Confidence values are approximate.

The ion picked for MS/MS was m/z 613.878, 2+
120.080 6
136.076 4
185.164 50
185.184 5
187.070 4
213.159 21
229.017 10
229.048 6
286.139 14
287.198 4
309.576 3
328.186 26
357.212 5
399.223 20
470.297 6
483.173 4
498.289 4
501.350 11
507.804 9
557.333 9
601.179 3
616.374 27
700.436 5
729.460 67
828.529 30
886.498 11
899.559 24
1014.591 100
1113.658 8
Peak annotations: 501.35 = y4 | 616.37 = y5 +D | 729.46 = y6 +L | 828.53 = y7 +V | 899.56 = y8 +A | 1014.59 = y9 +D | 507.80 = y9++ | 1113.66 = y10 +V | 557.33 = y10++ | 213.16 = b2 +LV | 328.19 = b3 +D | 399.22 = b4 +A | 498.29 = b5 +V | 185.16 = a2 | 470.30 = a5 | 187.07 = int. DA | 286.14 = int. VDA
Candidates, best first:
* LVDAVLDVVRK 99%
Modified residues: none; Calculated mass: 1225.7394 Da; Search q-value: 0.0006; Specificity: one end was not made by the enzyme; Residues whose order the peaks leave open: V8-K11

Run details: This one is from Homo sapiens. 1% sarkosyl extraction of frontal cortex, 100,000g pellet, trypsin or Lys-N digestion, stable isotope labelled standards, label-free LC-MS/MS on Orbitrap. Sample conditions: material: frontal cortex; clinical group: Alzheimer's disease. The digesting enzyme was trypsin. Setup: Orbitrap Eclipse, HCD.